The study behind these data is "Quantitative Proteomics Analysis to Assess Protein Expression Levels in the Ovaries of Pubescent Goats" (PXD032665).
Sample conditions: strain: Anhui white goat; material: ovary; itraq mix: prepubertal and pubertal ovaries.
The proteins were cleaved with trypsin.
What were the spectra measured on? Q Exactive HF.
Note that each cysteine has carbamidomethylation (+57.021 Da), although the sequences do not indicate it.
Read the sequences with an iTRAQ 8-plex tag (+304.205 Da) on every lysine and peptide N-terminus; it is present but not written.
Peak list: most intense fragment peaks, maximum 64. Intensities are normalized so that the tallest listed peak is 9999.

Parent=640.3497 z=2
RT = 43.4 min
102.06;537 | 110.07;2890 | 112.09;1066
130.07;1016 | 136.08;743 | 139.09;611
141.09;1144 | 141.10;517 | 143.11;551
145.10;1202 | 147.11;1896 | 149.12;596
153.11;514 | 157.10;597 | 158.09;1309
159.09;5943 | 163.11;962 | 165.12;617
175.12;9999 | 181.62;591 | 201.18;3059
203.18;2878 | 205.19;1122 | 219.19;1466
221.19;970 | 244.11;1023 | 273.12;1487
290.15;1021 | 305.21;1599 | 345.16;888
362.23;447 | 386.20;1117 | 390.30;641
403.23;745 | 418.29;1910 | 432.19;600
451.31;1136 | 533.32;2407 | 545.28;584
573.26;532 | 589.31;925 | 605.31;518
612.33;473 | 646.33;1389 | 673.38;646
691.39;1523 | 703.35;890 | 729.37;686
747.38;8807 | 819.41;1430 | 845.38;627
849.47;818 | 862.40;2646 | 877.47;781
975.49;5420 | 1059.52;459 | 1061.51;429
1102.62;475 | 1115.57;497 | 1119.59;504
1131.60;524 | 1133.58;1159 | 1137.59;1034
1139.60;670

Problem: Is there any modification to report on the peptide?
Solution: No, there is none to report.

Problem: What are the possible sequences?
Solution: IDTGWLDR (confident, 99%)

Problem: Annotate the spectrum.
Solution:
mz,ion
175.12,y1
290.15,y2
403.23,y3
589.31,y4
646.33,y5
747.38,y6
862.40,y7
418.29,b1
533.32,b2
691.39,b4
877.47,b5
158.09,y1-NH3
273.12,y2-NH3
386.20,y3-NH3
729.37,y6-H2O
845.38,y7-NH3
673.38,b4-H2O
390.30,a1
849.47,a5
244.11,internal GW
345.16,internal TGW
112.09,Imm-R-NH3
159.09,Imm-W

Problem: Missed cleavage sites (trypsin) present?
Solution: No missed cleavages.

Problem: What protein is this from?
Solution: Acetyl-CoA carboxylase 1 (A0A8C2RTL3), residues 645 to 652 (shared; other genes: 4).

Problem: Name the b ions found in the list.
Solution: b1, b2, b4 and b5.

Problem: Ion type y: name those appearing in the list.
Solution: y1, y2, y3, y4, y5, y6 and y7.